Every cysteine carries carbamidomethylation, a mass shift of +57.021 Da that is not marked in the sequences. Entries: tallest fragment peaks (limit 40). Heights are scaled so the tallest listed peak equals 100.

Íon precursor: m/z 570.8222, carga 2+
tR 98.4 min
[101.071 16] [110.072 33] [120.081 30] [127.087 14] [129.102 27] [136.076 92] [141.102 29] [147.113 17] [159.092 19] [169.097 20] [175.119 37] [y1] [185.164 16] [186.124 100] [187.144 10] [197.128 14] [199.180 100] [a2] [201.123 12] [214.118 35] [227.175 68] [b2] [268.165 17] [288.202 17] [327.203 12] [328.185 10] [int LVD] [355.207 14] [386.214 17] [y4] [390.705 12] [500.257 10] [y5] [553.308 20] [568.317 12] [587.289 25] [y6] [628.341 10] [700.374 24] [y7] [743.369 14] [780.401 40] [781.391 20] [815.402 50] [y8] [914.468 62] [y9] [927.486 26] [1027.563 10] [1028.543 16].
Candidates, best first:
1. ILVDLSNPGGR: 99%
PTMs: none; Calculated mass: 1139.6299 Da; Matched intensity: 36%; Bond coverage: 7 of 10; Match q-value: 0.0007; Protein match: Plexin-A1 (PLXNA1, Q9UIW2); Taxon: Homo sapiens; Measured neutral mass: 1139.630 Da; Stretches of unproven order: P8-G10

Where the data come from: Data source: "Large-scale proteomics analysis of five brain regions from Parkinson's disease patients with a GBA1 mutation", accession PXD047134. Sample source (organism): Homo sapiens. Experimental condition: material: brain tissue; clinical group: control. The proteins were cleaved with trypsin. Mass spectrometer: Q Exactive HF. Fragmentation method: HCD.